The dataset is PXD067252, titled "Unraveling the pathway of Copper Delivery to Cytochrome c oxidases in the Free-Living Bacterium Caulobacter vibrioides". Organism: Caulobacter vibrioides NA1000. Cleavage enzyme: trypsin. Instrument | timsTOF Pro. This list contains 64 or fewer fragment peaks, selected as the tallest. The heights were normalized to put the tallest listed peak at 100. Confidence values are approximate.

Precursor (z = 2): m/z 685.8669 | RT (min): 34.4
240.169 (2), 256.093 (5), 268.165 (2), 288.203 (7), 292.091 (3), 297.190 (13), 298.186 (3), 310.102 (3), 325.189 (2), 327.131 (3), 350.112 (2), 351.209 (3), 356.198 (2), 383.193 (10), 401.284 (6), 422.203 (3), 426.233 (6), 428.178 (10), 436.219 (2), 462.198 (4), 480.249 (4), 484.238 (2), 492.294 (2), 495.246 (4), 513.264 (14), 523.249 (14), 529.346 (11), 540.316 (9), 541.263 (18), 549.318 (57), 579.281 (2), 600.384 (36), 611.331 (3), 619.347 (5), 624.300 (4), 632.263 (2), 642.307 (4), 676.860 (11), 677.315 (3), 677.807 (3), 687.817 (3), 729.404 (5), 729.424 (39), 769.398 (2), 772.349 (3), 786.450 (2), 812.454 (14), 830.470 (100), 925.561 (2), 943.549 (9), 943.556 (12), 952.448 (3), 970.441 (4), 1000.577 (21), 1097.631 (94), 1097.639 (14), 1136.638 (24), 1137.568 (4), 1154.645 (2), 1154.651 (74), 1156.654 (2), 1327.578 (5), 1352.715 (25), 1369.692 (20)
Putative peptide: DTGPGLTEAQIIR (confidence 0.99)
Modified residues: none | Chemical formula: C58H99N17O21 | Calculated monoisotopic mass: 1369.7201 Da | Precursor error: -0.7 ppm | Share of listed intensity explained: 76% | From protein: histidine kinase (CCNA_01777, A0A0H3C7D7) | Measured neutral mass: 1369.719 Da | Order taken from the database: D1-T2, I12-R13
Peak assignments: 256.093 is b(3)-H2O, 268.165 is internal-PGL, 288.203 is y(2), 325.189 is internal-GPGL, 401.284 is y(3), 428.178 is b(5), 513.264 is a(6), 523.249 is b(6)-H2O, 529.346 is y(4), 540.316 is y(10)-H2O^2, 541.263 is b(6), 549.318 is y(10)^2, 600.384 is y(5), 619.347 is y(12)-H2O^2, 624.300 is b(7)-H2O, 642.307 is b(7), 676.860 is precursor-H2O^2, 729.424 is y(6), 812.454 is y(7)-H2O, 830.470 is y(7), 943.556 is y(8), 970.441 is b(10), 1000.577 is y(9), 1097.631 is y(10), 1136.638 is y(11)-H2O, 1154.651 is y(11)